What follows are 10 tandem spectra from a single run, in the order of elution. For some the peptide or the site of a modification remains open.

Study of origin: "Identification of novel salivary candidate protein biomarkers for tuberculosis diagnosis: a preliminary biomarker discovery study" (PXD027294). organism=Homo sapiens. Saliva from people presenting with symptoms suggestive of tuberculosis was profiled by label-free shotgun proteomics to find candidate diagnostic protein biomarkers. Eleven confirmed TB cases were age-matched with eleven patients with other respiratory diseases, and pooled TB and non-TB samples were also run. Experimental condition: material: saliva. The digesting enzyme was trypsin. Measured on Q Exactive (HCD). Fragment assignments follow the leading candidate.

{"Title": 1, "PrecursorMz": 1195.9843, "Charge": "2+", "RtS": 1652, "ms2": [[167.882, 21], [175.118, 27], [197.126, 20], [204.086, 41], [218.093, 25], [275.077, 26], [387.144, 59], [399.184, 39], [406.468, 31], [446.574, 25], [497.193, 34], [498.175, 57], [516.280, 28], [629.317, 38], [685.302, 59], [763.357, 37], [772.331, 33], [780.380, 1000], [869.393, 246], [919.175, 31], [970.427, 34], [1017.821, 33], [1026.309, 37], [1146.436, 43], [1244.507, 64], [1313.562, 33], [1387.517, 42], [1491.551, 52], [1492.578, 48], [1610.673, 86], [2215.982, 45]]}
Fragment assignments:
b2 197.126
y3 387.144
PTAE internal 399.184
y4-NH3 498.175
y6 685.302
b7 772.331
y8 869.393
y9 970.427
y20 2+ 1146.436
y11 1244.507
y12-NH3 1387.517
y13 1491.551
Match: VPTAENC[Carbamidomethyl]QSC[Carbamidomethyl]NC[Carbamidomethyl]TPSGIQC[Carbamidomethyl]AH [good]
Elemental formula: C92H147N31O36S4 | Precursor mass error: +1.4 ppm | Bonds covered: 9 of 20 | Measured neutral mass: 2389.954 Da | Cleavage: one end was not made by the enzyme

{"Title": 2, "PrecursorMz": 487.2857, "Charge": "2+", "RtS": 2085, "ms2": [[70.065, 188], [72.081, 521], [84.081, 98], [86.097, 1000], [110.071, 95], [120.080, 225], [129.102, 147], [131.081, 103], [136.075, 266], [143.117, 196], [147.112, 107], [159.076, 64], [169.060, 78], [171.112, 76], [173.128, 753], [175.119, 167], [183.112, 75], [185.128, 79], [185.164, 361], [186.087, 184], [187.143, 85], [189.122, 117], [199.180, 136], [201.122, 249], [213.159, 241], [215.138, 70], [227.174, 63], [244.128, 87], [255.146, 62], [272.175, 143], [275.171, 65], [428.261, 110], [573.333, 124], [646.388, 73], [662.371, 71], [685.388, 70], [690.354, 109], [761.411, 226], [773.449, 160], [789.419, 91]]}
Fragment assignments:
imm V 72.081
imm K-NH3 84.081
imm L/I 86.097
y1-H2O 129.102
y1 147.112
a2 173.128
b2-H2O 183.112
LA internal 185.128
b2 201.122
y3 275.171
y6 573.333
y8 773.449
Match: SLSLAQVGAK [tentative]
Measured neutral mass: 972.557 Da

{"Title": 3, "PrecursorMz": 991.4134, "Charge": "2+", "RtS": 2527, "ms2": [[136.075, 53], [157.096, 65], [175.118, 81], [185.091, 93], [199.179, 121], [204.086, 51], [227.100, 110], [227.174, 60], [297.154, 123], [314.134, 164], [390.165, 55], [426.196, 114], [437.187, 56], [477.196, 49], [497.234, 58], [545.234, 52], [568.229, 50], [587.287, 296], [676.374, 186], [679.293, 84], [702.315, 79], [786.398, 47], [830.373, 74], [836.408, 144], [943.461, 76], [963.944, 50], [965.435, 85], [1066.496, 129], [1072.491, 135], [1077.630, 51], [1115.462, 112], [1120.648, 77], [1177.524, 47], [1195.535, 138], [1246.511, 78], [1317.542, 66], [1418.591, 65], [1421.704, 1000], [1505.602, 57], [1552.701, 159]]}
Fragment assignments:
imm Y 136.075
a2 157.096
b2 185.091
b3 314.134
b4 477.196
y6 679.293
y12 1115.462
y13 1246.511
y14 1317.542
y15 1418.591
Match: SPEYSTAMGAGGGHPEAFES [good]
Elemental formula: C84H120N22O32S | Precursor mass error: -1.9 ppm | Bonds covered: 8 of 19 | Measured neutral mass: 1980.812 Da | Cleavage: one end was not made by the enzyme

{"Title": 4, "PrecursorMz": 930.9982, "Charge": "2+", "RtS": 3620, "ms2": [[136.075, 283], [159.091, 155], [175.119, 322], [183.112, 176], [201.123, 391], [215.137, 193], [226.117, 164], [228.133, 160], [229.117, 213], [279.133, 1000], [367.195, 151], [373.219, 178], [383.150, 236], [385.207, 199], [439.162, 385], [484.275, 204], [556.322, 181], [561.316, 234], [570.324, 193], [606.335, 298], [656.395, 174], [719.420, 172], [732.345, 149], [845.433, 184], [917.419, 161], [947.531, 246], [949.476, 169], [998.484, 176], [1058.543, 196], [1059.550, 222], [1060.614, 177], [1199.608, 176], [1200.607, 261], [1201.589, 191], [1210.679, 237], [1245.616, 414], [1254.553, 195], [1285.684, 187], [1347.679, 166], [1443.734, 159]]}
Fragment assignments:
imm Y 136.075
GVA internal 228.133
y2 279.133
b4-H2O 367.195
b4 385.207
y3 439.162
b5 484.275
b13-H2O 2+ 561.316
b13 2+ 570.324
b14 1210.679
Match: SPTVVKGVAGGSVAVLC[Carbamidomethyl]PY [good]
Elemental formula: C83H137N21O25S | Precursor mass error: +0.2 ppm | Bonds covered: 6 of 18 | Measured neutral mass: 1859.982 Da | Cleavage: one end was not made by the enzyme

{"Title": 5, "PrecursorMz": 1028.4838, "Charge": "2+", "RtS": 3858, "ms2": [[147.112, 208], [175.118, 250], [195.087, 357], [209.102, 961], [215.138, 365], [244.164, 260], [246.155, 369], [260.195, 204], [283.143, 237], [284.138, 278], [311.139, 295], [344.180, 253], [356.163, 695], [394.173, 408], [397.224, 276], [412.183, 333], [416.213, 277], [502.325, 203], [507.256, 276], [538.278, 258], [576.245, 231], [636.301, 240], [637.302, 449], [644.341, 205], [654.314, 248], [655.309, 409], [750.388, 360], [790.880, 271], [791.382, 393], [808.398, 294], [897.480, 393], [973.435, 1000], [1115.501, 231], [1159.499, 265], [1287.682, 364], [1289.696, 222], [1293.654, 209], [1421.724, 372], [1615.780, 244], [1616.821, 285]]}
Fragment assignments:
b2 209.102
y3 356.163
b5-H2O 538.278
y8 897.480
b11 1159.499
Match: AHFSISNSAEDPFIAIHAE [tentative]
Measured neutral mass: 2054.953 Da

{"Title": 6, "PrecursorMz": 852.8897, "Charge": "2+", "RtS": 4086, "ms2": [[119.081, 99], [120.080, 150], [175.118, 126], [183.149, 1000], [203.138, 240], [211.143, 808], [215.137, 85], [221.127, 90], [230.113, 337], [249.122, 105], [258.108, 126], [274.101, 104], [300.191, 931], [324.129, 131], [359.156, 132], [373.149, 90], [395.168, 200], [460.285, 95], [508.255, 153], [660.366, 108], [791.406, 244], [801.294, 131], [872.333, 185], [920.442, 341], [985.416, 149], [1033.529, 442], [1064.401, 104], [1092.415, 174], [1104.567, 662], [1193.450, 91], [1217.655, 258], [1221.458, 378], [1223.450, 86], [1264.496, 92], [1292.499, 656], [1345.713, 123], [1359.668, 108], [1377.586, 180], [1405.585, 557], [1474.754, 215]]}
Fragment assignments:
imm F 120.080
y2 203.138
b3 274.101
y3 300.191
GHE internal 324.129
GHEA internal 395.168
b10 1092.415
b11 1221.458
a12 1264.496
b12 1292.499
a13 1377.586
b13 1405.585
Match: GDTFSC[Carbamidomethyl]MVGHEALPLA [good]
Elemental formula: C73H113N19O24S2 | Precursor mass error: +0.1 ppm | Bonds covered: 6 of 15 | Measured neutral mass: 1703.765 Da | Cleavage: one end was not made by the enzyme

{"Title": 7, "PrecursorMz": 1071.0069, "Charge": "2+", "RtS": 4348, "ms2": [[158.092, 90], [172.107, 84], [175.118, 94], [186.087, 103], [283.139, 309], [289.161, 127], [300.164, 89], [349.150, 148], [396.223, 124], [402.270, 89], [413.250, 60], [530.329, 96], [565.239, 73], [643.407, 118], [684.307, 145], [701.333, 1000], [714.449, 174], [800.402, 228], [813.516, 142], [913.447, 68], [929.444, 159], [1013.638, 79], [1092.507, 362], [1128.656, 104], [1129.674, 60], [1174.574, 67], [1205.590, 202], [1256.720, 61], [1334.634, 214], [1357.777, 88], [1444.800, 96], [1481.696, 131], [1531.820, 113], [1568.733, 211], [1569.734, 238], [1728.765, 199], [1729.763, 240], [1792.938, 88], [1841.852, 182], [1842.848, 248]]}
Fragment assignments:
y1-NH3 158.092
b1 172.107
y1 175.118
b2-NH3 283.139
y2 289.161
b2 300.164
b3-NH3 396.223
b3 413.250
y5-NH3 684.307
y5 701.333
y6 800.402
y7 929.444
y8 1092.507
y9 1205.590
y10 1334.634
y11 1481.696
y12 1568.733
y12 isotope 1569.734
y13 1728.765
y13 isotope 1729.763
y14 1841.852
y14 isotope 1842.848
Match: [Carbamyl]-KQLC[Carbamidomethyl]SFEIYEVPWENR [tentative]; alternatively K[Carbamyl]QLC[Carbamidomethyl]SFEIYEVPWENR [speculative]
These differ only in where the modification sits.
Measured neutral mass: 2139.999 Da

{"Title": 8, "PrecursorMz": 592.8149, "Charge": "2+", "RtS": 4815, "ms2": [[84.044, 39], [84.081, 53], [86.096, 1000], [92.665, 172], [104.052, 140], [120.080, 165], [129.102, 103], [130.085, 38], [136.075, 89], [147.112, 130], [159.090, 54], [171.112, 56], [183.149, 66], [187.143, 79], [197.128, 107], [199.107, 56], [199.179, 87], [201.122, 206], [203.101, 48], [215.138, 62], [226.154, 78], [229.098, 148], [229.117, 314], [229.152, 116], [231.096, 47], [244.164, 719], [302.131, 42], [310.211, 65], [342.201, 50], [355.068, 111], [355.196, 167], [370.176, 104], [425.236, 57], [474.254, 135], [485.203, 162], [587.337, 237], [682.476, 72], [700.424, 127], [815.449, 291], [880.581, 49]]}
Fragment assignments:
imm E-H2O 84.044
imm K-NH3 84.081
imm L/I 86.096
y1-H2O 129.102
y1-NH3 130.085
y1 147.112
LT-CO internal 187.143
LT-H2O internal 197.128
ID-CO internal 201.122
TE-CO internal 203.101
LT internal 215.138
y2-H2O 226.154
a2 229.098
ID internal 229.117
TE internal 231.096
y2 244.164
y6-NH3 2+ 342.201
y3-H2O 355.196
b3 370.176
y4 474.254
b4 485.203
y5 587.337
y6 700.424
y7 815.449
Match: C[Pyro-carbamidomethyl]IIDILTEPK [fair]
Measured neutral mass: 1183.615 Da

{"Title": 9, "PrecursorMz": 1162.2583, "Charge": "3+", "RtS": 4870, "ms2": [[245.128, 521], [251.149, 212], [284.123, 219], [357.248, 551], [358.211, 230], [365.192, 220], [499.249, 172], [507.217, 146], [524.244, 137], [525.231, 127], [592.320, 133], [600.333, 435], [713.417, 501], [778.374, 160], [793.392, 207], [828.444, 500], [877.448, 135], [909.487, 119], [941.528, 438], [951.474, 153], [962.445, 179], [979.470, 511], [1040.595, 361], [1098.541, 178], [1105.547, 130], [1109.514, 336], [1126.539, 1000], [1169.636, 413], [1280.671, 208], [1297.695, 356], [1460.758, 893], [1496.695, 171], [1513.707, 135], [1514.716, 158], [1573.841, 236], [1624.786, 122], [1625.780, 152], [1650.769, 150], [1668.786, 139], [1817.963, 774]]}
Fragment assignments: none made
Match: none found
Measured neutral mass: 3483.753 Da

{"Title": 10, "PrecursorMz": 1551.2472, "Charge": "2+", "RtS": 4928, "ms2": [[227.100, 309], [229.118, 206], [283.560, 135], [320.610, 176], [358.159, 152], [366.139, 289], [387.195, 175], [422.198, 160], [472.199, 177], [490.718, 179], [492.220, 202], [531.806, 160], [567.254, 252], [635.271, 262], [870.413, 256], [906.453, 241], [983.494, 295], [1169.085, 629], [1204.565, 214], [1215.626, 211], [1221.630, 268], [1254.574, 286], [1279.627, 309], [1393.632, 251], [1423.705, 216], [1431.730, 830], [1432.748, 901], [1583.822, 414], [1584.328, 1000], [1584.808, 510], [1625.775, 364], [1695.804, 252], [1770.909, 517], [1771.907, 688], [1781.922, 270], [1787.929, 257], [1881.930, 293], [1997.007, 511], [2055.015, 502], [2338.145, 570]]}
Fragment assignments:
b2 229.118
b3 358.159
b4 472.199
PWGPE internal 567.254
b5 635.271
y6 870.413
y7 983.494
y19 2+ 1169.085
y9-NH3 1204.565
y9 1221.630
b21-NH3 2+ 1254.574
y11 1431.730
y14 1770.909
y14 isotope 1771.907
y15-H2O 1881.930
y16 1997.007
Match: LDENYQ[Deamidated]PWGPEPELPLHTLFFNTWR as its M+1 isotope [tentative]; alternatively LDENYQPWGPEPELPLHTLFFNTWR as its M+2 isotope [tentative]
A deamidated peptide is hard to tell from a heavier isotope of the unmodified one.
Measured neutral mass: 3100.480 Da (M+1 peak)